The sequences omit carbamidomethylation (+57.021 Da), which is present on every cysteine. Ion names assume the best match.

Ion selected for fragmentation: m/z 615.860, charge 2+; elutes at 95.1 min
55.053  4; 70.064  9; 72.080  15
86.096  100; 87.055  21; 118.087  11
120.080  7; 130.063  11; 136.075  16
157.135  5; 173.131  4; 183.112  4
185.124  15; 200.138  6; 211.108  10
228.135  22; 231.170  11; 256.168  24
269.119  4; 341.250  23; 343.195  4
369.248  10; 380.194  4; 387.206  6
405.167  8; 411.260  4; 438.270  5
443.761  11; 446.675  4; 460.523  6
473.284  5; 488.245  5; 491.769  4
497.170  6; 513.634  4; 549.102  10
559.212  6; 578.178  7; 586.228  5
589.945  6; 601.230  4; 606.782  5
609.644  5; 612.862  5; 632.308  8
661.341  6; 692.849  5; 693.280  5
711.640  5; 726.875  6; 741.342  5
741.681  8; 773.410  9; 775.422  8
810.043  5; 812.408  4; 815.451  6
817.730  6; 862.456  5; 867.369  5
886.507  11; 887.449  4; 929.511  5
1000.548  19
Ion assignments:
118.087 → y1 +V
231.170 → y2 +L
775.422 → y7
862.456 → y8 +S
256.168 → b3 +IAA
369.248 → b4 +I
773.410 → b8
886.507 → b9 +L
1000.548 → b10 +N
438.270 → b5-H2O
157.135 → a2
200.138 → internal LN-CO
228.135 → internal LN
343.195 → internal AAIS
70.064 → immonium P
72.080 → immonium V
86.096 → immonium L/I
87.055 → immonium N
136.075 → immonium Y
Proposed peptide: IAAISGPYLNLV
Match probability: 99%
Formula: C58H95N13O16
Calculated mass: 1229.7020 Da
Matched intensity: 52%
Bonds covered: 7 of 11
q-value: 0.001
Protein's organism: Haloferax mediterranei
Observed mass: 1229.705 Da
Peptide ends: one end was not made by the enzyme
Residues the ladder does not order: I1-A3, G6-Y8

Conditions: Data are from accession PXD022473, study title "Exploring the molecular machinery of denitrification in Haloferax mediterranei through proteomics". Species: Haloferax mediterranei ATCC 33500. Sample details: strain: R-4 (ATCC 33500); material: membrane fraction (detergent micelles); genotype: wild type; treatment: anaerobic with 50 mM nitrate (denitrifying); time: 6 days anaerobic incubation; medium: 20% salt water with 0.5% yeast extract; extract: Triton X-100 solubilised membrane proteins; method: reversed-phase peptide LC, positive ESI QTOF, Auto MS/MS. The protease here was trypsin. Fragmentation technique: CID.